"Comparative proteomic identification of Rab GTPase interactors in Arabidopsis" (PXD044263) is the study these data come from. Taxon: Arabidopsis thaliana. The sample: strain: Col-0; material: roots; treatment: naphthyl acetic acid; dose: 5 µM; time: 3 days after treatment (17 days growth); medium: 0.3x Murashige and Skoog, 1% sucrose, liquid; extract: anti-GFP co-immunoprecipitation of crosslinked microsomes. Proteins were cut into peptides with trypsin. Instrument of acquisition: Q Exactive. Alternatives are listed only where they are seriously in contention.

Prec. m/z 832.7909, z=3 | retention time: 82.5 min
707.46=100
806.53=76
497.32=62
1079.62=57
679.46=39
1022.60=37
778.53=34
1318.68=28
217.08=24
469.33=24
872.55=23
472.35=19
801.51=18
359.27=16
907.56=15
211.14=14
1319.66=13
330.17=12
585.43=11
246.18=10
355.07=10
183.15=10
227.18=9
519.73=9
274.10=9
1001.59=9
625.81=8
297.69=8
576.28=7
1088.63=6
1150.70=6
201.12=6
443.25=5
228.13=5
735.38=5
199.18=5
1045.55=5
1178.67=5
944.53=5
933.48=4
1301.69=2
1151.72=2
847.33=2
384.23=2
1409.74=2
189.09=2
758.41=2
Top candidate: RLNLPIVTDGVDDSEASEILLVK
Reliability: firm
Chemical formula: C109H186N28O38; Mass error: +1.0 ppm; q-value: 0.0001; Protein: Probable metal-nicotianamine transporter YSL6 (YSL6, Q6R3K6); Protein's organism: Arabidopsis thaliana
Assigned peaks: int LP-28 (183.15) | int TD-28 (189.09) | int IL-28 (199.18) | int VT (201.12) | int LP (211.14) | int TD (217.08) | int IL (227.18) | int LN (228.13) | y(2) (246.18) | int TDG (274.10) | b(5)^2+ (297.69) | int SEI (330.17) | y(3) (359.27) | b(3) (384.23) | int SEIL (443.25) | a(4) (469.33) | y(4) (472.35) | b(4) (497.32) | y(5) (585.43) | a(6) (679.46) | b(6) (707.46) | a(7) (778.53) | y(7) (801.51) | b(7) (806.53) | y(8) (872.55) | b(8) (907.56) | y(9) (1001.59) | b(9) (1022.60) | b(10) (1079.62) | y(10) (1088.63) | a(11) (1150.70) | b(11) (1178.67) | y(12) (1318.68)